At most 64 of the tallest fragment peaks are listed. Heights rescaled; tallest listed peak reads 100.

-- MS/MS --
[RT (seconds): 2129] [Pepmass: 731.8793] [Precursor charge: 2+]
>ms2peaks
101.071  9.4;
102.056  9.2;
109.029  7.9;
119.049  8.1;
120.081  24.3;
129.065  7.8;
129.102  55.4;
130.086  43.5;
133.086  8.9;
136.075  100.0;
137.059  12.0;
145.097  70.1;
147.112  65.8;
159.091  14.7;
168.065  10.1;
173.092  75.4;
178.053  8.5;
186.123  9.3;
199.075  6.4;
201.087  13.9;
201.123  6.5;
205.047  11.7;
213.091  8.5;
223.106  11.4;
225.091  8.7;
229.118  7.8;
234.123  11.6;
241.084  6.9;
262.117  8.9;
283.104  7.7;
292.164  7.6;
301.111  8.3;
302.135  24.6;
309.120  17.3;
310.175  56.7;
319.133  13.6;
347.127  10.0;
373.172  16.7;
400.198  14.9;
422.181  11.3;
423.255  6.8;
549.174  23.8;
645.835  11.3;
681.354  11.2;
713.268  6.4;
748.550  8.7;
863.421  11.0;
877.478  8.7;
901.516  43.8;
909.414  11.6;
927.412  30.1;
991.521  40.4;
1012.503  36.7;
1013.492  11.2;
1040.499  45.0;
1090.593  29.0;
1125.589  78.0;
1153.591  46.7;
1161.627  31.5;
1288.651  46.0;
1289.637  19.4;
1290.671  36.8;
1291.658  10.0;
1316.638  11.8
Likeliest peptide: unidentified

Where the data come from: Digestion was done with trypsin. MS/MS on Q Exactive HF, fragmentation by HCD.